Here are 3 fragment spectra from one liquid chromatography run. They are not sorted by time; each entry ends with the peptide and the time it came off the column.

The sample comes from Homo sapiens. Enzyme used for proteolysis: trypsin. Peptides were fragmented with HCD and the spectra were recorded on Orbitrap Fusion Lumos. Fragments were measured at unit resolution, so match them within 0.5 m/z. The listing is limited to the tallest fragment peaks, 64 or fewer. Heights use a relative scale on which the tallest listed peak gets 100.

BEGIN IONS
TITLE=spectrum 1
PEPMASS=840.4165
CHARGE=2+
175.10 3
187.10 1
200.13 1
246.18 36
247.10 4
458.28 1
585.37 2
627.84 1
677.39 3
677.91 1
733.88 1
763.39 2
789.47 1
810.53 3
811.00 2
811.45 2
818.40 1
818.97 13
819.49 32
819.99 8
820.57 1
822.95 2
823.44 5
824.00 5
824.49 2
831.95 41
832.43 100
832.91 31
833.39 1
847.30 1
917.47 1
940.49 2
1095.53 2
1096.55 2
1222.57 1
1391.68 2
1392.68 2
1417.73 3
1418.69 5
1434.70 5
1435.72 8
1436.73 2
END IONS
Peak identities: y2 at 246.18 | b12 at 1434.70 | y1 at 175.10 | b12-NH3 at 1417.73 | y10 at 1095.53 | b4 at 585.37 | y7 at 763.39 | y10 M+1 at 1096.55 | b1 at 200.13 | y4 at 458.28 | b10 at 1222.57 | b7 at 917.47
Best candidate: (+43.01)-RQQEGFKGTFPDAR
Estimated confidence: good, 85%
Other possibilities: other [speculative, 15%]
Retention time: 52.5 min

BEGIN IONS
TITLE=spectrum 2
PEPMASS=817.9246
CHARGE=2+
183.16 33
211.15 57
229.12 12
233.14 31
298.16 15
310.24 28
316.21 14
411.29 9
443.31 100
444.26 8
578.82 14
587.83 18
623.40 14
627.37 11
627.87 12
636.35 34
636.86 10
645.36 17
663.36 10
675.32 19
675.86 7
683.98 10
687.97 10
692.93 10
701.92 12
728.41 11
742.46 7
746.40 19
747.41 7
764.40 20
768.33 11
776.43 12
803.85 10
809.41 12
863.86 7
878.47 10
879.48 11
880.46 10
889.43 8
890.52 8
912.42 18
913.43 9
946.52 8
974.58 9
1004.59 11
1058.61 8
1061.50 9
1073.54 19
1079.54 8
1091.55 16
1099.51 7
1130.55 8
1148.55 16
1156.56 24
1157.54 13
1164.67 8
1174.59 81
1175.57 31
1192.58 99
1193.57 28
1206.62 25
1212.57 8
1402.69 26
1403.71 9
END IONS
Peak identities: y4 at 443.31 | b11 at 1192.58 | b11-H2O at 1174.59 | b2-H2O at 211.15 | b12-H2O(2+) at 636.35 | b11-H2O M+1 at 1175.57 | y2 at 233.14 | b11 M+1 at 1193.57 | b13 at 1402.69 | y11 at 1206.62 | b10-H2O at 1073.54 | b6-H2O at 645.36 | b10 at 1091.55 | b3-H2O at 298.16 | b3 at 316.21 | b2 at 229.12 | b7 at 776.43 | b13(2+) at 701.92 | b9 at 1004.59 | y7-NH3 at 728.41 | b6 at 663.36 | b4-H2O at 411.29 | b13 M+1 at 1403.71 | b8 at 890.52 | y4 M+1 at 444.26 | a11 at 1164.67 | b14-H2O(2+) at 742.46
Best candidate: IDSIPHLNNSTPLVD
Estimated confidence: firm, 99%
Retention time: 87.2 min

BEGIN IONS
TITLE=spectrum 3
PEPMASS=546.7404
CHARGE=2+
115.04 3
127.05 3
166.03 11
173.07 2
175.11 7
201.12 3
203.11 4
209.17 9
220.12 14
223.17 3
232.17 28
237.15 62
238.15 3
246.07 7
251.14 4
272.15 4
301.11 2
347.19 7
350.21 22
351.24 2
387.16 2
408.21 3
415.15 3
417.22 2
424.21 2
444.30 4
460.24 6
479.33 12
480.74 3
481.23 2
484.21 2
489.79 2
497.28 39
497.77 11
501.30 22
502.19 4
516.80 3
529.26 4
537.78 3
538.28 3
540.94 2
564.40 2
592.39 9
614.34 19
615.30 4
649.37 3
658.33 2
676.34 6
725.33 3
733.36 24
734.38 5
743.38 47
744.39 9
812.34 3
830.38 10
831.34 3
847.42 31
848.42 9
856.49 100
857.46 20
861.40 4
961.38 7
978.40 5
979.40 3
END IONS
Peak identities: y8 at 847.42 | y2 at 232.17 | y7 at 733.36 | y8-NH3 at 830.38 | y8 M+1 at 848.42 | y9-NH3 at 961.38 | y1 at 175.11 | b2 at 246.07 | y3 at 347.19 | y4 at 460.24 | y6 at 676.34 | y9 at 978.40 | y7 M+1 at 734.38 | b8 at 861.40 | b1 at 115.04 | y9 M+1 at 979.40 | prec-H2O(2+) at 537.78 | y8-NH3 M+1 at 831.34 | b4 at 417.22 | y8(2+) at 424.21 | y6-H2O at 658.33
Best candidate: (+43.01)-AMNGESLDGR
Estimated confidence: good, 90%
Retention time: 48.8 min